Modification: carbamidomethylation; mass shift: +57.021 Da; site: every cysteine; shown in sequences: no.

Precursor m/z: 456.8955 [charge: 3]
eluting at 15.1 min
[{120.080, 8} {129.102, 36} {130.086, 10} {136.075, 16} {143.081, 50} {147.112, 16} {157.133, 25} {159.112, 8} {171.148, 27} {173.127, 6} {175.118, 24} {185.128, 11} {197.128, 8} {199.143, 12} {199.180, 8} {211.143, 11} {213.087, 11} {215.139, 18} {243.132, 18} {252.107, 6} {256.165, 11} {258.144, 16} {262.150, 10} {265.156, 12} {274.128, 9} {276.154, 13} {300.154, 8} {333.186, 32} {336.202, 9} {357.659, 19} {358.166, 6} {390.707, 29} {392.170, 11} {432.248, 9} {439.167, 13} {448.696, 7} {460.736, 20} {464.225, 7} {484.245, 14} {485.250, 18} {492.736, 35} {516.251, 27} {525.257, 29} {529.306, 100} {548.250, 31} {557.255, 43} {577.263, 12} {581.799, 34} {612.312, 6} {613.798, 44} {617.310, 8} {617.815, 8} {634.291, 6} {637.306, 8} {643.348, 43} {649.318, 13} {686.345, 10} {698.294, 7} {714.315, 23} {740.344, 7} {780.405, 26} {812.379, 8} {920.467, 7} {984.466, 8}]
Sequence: AALEGM[+15.9949]HNPVASR
Confidence in the match: confident
Also possible: n/a
Chemical formula: C56H93N19O19S | Precursor mass error: +2.3 ppm | Backbone bonds with an ion: 11 of 12 | Protein: N-terminal acetyltransferase B complex subunit NAA25 homolog (cra-1, Q21986) | Species: Caenorhabditis elegans | Measured neutral mass: 1367.665 Da
Peak assignments:
b2: 143.081
AL-CO internal: 157.133
y1: 175.118
AL internal: 185.128
PV internal: 197.128
LE-CO internal: 215.139
LE internal: 243.132
HN internal: 252.107
b3: 256.165
VAS internal: 258.144
y2: 262.150
y5++: 265.156
LEG internal: 300.154
y3: 333.186
y7++: 390.707
y9-CH4SO++: 460.736
y8++: 464.225
y9++: 492.736
y10-CH4SO++: 525.257
y5: 529.306
y10-H2O++: 548.250
y10++: 557.255
y11-CH4SO++: 581.799
y11++: 613.798
y6: 643.348
y12++: 649.318
y7: 780.405
y9-CH4SO: 920.467
y9: 984.466

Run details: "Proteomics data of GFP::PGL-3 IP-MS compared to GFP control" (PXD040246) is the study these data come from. The sample comes from Caenorhabditis elegans. Experimental condition: material: embryos; treatment: heat stress (26 °C); extract: GFP-Trap immunoprecipitation. Proteins were subjected to digestion with trypsin. Recorded with HCD fragmentation (instrument: Orbitrap Exploris 480).